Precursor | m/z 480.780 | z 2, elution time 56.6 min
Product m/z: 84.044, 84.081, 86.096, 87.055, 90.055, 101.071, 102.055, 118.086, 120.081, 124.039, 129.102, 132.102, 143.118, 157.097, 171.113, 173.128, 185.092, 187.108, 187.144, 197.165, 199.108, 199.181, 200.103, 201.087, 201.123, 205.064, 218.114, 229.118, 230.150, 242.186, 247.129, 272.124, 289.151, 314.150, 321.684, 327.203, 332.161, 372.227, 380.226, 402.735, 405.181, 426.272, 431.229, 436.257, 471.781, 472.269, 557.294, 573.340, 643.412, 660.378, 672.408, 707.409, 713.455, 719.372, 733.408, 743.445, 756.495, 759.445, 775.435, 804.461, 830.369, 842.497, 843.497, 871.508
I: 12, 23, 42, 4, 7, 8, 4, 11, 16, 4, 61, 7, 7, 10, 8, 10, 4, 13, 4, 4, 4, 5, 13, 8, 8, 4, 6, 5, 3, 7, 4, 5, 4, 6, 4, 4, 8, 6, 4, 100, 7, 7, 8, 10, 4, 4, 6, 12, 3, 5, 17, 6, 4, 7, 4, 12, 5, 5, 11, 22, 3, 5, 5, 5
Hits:
* KLPSFVAQA - 0.99
Modifications: none
Calculated mass: 959.5440 Da
Share of listed intensity explained: 39%
Cleavages seen: 6 of 8
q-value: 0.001
Source protein: DnaJ homolog subfamily C member 22 (DNAJC22, Q8N4W6)
Species: Homo sapiens
Order not fixed by the main ion series: K1-L2, P3-S4
Annotated peaks: imm(L/I) at 86.096 | imm(K-NH3) at 84.081 | b6 at 672.408 | imm(F) at 120.081 | y2-H2O at 200.103 | b7 at 743.445 | imm(Q-NH3) at 84.044 | b5 at 573.340 | b8++ at 436.257 | internal-PSFV at 431.229 | y2-NH3 at 201.087 | internal-PSF at 332.161 | imm(Q) at 101.071 | b2 at 242.186 | y1 at 90.055 | b4 at 426.272 | y7 at 719.372 | internal-PSF-H2O at 314.150 | y2 at 218.114 | b7++ at 372.227 | y3-NH3 at 272.124 | b8 at 871.508 | y3 at 289.151 | p-NH3++ at 472.269

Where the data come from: The sample was taken from Homo sapiens. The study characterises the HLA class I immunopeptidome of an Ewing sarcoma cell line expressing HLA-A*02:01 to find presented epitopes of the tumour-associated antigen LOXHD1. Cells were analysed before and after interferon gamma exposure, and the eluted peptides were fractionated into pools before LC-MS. The sample: run type: fraction series; strain: SK-N-MC expressing HLA-A*02:01; material: cells; health: Ewing sarcoma; treatment: interferon gamma; dose: 100 IU/mL; time: 24 h; extract: HLA class I peptides (bb7.2 immunoprecipitation); fraction: 9. The spectra come from peptides that were not subjected to protease digestion. Instrument: Orbitrap Fusion; fragmentation: HCD.